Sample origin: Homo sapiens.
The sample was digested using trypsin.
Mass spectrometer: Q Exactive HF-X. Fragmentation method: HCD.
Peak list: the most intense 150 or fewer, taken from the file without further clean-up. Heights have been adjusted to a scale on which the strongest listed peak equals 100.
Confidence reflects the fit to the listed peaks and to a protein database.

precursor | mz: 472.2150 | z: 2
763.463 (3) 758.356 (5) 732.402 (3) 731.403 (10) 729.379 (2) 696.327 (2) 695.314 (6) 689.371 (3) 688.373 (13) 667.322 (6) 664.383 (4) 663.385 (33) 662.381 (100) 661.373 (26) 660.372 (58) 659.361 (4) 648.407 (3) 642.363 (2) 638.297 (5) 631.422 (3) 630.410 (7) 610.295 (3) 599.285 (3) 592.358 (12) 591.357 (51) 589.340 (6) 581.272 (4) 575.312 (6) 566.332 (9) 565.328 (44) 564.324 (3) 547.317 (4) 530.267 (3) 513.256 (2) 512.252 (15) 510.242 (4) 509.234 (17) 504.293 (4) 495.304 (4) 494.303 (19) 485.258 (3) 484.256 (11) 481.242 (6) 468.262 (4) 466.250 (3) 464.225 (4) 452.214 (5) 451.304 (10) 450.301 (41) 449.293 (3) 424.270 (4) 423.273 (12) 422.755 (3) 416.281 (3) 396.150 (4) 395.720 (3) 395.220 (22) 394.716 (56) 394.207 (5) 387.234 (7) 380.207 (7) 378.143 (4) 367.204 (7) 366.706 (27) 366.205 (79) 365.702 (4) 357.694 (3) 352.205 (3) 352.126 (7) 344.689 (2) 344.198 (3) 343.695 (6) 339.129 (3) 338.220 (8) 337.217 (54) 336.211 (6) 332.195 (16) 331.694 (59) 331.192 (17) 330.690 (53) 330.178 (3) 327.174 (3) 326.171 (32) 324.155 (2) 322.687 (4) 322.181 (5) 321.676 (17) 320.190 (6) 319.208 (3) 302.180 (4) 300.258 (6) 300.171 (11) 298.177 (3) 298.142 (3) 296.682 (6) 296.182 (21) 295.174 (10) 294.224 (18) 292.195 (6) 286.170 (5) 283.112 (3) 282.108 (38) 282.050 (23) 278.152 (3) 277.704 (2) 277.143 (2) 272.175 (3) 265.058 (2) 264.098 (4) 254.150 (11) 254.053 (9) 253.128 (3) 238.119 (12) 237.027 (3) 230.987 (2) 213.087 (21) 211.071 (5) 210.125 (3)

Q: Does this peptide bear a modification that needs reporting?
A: Yes - phosphorylation on S3 and a SILAC label on K8.

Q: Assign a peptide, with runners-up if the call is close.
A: GGS(ph)PDLWK(+4) - 99%

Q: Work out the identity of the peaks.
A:
337.217 → y2+
450.301 → y3+
565.328 → y4+
662.381 → y5+
331.694 → y5++
282.050 → b3+
319.208 → y2-H2O+
320.190 → y2-NH3+
547.317 → y4-H2O+
322.687 → y5-H2O++
731.403 → y6-H3PO4+
366.205 → y6-H3PO4++
394.716 → y7-H3PO4++
396.150 → b5-H3PO4+
509.234 → b6-H3PO4+
695.314 → b7-H3PO4+
254.053 → a3+
213.087 → internal PD
265.058 → internal S(ph)P
272.175 → internal LW-CO
300.171 → internal LW
326.171 → internal PDL
512.252 → internal PDLW
327.174 → internal PDL iso1
332.195 → y5++ iso1
338.220 → y2+ iso1
366.706 → y6-H3PO4++ iso1
367.204 → y6-H3PO4++ iso2
395.220 → y7-H3PO4++ iso1
395.720 → y7-H3PO4++ iso2
451.304 → y3+ iso1
510.242 → b6-H3PO4+ iso1
513.256 → internal PDLW iso1
566.332 → y4+ iso1
663.385 → y5+ iso1
664.383 → y5+ iso2
732.402 → y6-H3PO4+ iso1